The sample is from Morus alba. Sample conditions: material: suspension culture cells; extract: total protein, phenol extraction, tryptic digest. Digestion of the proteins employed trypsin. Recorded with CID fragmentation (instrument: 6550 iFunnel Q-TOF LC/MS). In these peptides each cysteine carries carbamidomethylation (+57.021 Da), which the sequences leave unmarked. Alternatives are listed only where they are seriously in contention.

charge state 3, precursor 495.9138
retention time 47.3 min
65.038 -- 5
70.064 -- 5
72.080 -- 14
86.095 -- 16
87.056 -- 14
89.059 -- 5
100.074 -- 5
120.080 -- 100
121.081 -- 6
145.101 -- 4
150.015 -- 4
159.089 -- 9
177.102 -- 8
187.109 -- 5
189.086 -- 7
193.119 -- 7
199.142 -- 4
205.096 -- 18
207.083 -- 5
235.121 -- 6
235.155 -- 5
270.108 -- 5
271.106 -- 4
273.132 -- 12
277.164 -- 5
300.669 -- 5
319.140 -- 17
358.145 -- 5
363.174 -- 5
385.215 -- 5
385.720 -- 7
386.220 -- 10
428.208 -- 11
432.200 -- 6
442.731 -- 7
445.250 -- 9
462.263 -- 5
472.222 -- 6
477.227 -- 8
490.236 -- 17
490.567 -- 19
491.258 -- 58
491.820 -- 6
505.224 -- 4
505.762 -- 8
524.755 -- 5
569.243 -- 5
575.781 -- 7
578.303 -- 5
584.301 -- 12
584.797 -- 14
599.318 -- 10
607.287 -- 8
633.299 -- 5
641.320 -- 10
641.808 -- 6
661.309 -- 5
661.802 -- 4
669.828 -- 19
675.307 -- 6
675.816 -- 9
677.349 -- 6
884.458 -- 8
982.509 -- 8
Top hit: FGNWPDGIHSTVR - very high
Molecular formula: C67H96N20O19
Calculated mass: 1484.7161 Da
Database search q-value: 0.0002
From protein: Activator of 90 kDa heat shock protein ATPase-1-like protein (L484_028032, W9SFX3)
Observed mass: 1484.720 Da
Order not fixed by the main ion series: G7-I8, S10-R13
Ions assigned: 462.263 (y(4)) | 599.318 (y(5)) | 385.215 (y(7)²⁺) | 884.458 (y(8)) | 442.731 (y(8)²⁺) | 491.258 (y(9)²⁺) | 584.301 (y(10)²⁺) | 641.320 (y(11)²⁺) | 669.828 (y(12)²⁺) | 205.096 (b(2)) | 319.140 (b(3)) | 505.224 (b(4)) | 575.781 (y(10)-NH3²⁺) | 661.309 (y(12)-NH3²⁺) | 177.102 (a(2)) | 490.236 (precursor-NH3³⁺) | 189.086 (int ST) | 270.108 (int PDG) | 70.064 (immonium P) | 72.080 (immonium V) | 86.095 (immonium L/I) | 87.056 (immonium N) | 120.080 (immonium F) | 159.089 (immonium W) | 490.567 (precursor-NH3³⁺ isotope) | 584.797 (y(10)²⁺ isotope)